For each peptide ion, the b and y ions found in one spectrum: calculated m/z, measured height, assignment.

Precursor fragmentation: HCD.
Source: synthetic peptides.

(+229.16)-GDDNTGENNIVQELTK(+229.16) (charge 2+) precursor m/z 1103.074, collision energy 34
517.246 [100] <b3>; 376.276 [58] <y1>
477.323 [56] <y2>; 590.407 [49] <y3>
847.509 [43] <y5>; 402.219 [42] <b2>
946.577 [39] <y6>; 719.450 [33] <y4>
1146.486 [32] <b9>; 1259.570 [26] <b10>
918.400 [25] <b7>; 1358.639 [23] <b11>
631.289 [22] <b4>; 732.336 [19] <b5>
1032.443 [15] <b8>; 1287.747 [11] <y9>
789.358 [10] <b6>; 1059.661 [10] <y7>
1473.811 [9] <y11>; 1486.697 [9] <b12>
1173.704 [8] <y8>; 1615.740 [8] <b13>
1688.902 [7] <y13>; 287.192 [6] <b1>
1728.824 [5] <b14>; 1416.790 [3] <y10>
1574.859 [3] <y12>; 1803.929 [3] <y14>

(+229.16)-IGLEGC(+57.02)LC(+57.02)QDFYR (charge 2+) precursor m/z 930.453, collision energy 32
485.251 [100] <y3>; 1517.651 [70] <y12>
343.254 [61] <b1>; 1375.655 [54] <b10>
642.402 [46] <b4>; 1218.503 [45] <y9>
175.119 [39] <y1>; 972.539 [31] <b7>
513.360 [30] <b3>; 400.276 [29] <b2>
859.455 [28] <b6>; 1347.546 [26] <y10>
1132.569 [13] <b8>; 888.367 [12] <y6>
1685.786 [11] <b12>; 699.424 [10] <b5>
1460.630 [9] <y11>; 1522.723 [9] <b11>
600.278 [8] <y4>; 1001.451 [8] <y7>
338.182 [7] <y2>; 1260.628 [7] <b9>
728.336 [6] <y5>; 1161.482 [6] <y8>

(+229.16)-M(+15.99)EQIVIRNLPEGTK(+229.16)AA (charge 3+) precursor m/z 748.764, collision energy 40
902.514 [100] <y7>; 676.419 [64] <y5>
518.350 [30] <y3>; 934.544 [30] <y15^2>
747.391 [24] <b4>; 451.761 [21] <y7^2>
805.462 [21] <y6>; 634.307 [18] <b3>
870.022 [18] <y14^2>; 749.451 [15] <y12^2>
619.398 [12] <y4>; 846.459 [12] <b5>
1015.599 [12] <y8>; 1129.641 [12] <y9>
377.206 [9] <b1>; 506.248 [6] <b2>
558.326 [6] <b7^2>; 643.375 [6] <y10^2>
699.917 [6] <y11^2>; 805.993 [6] <y13^2>
959.543 [3] <b6>

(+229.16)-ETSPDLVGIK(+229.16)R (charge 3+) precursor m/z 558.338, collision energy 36
457.821 [100] <y6^2>; 759.372 [91] <b5>
872.456 [29] <b6>; 175.119 [27] <y1>
547.292 [27] <b3>; 749.948 [25] <b10^2>
657.901 [23] <y10^2>; 563.861 [16] <y8^2>
702.482 [16] <y4>; 359.213 [14] <b1>
1126.715 [11] <y8>; 801.551 [9] <y5>
1028.546 [9] <b8>; 607.377 [8] <y9^2>
401.279 [7] <y5^2>; 460.260 [7] <b2>
971.525 [6] <b7>; 914.635 [4] <y6>
351.745 [3] <y4^2>; 532.377 [3] <y2>
1141.630 [3] <b9>; 645.461 [2] <y3>
1213.747 [2] <y9>; 1314.794 [2] <y10>

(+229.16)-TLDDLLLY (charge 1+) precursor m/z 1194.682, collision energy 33
674.356 [100] <b4>; 900.524 [66] <b6>
787.440 [61] <b5>; 559.329 [27] <b3>
1013.608 [24] <b7>; 331.218 [13] <b1>
444.302 [10] <b2>

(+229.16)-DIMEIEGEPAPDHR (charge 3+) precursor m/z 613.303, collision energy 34
718.364 [100] <b4>; 692.347 [83] <y6>
312.178 [63] <y2>; 831.448 [38] <b5>
524.258 [32] <y4>; 589.322 [27] <b3>
1017.512 [20] <b7>; 878.411 [19] <y8>
346.677 [17] <y6^2>; 960.491 [16] <b6>
458.281 [15] <b2>; 1146.555 [15] <b8>
175.119 [10] <y1>; 262.632 [10] <y4^2>
595.295 [9] <y5>; 1007.454 [9] <y9>
345.197 [7] <b1>; 821.390 [3] <y7>
427.205 [1] <y3>

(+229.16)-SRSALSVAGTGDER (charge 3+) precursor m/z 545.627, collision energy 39
304.162 [100] <y2>; 666.359 [63] <b12^2>
175.119 [51] <y1>; 705.316 [39] <y7>
416.248 [33] <b6^2>; 634.279 [33] <y6>
465.782 [24] <b7^2>; 501.301 [22] <b8^2>
529.811 [19] <b9^2>; 476.210 [11] <y4>
580.335 [9] <b10^2>; 730.881 [9] <b13^2>
237.155 [8] <b2^2>; 608.846 [8] <b11^2>
831.489 [8] <b6>; 891.417 [8] <y9>
316.190 [7] <b4^2>; 372.732 [7] <b5^2>
577.258 [7] <y5>; 280.671 [6] <b3^2>
804.385 [6] <y8>; 744.457 [3] <b5>
930.557 [3] <b7>; 289.132 [2] <y5^2>
419.188 [2] <y3>; 473.303 [2] <b2>
631.372 [2] <b4>; 1001.594 [2] <b8>
1058.616 [2] <b9>; 317.202 [1] <b1>
1004.501 [1] <y10>; 1075.538 [1] <y11>
1162.570 [1] <y12>

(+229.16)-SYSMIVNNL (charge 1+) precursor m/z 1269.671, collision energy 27
811.422 [100] <b5>; 910.491 [91] <b6>
698.338 [53] <b4>; 1024.533 [35] <b7>
1138.576 [26] <b8>; 567.298 [16] <b3>
480.266 [14] <b2>; 317.202 [6] <b1>
360.188 [2] <y3>

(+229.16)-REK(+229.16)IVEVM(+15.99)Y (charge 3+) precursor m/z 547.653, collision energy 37
607.387 [100] <b6^2>; 656.921 [24] <b7^2>
542.866 [12] <b5^2>; 182.081 [11] <y1>
493.332 [8] <b4^2>; 1213.767 [4] <b6>
329.117 [3] <y2>; 436.790 [3] <b3^2>
386.271 [2] <b1>; 730.439 [2] <b8^2>
515.314 [1] <b2>

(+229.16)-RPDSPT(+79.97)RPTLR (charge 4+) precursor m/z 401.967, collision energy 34
299.679 [100] <b3^2>; 486.303 [52] <y4>
175.119 [34] <y1>; 343.195 [17] <b4^2>
193.639 [10] <b1^2>; 389.251 [10] <y3>
243.655 [7] <y4^2>; 321.706 [7] <y5^2>
288.203 [6] <y2>; 391.722 [5] <b5^2>
598.351 [4] <b3>; 386.271 [3] <b1>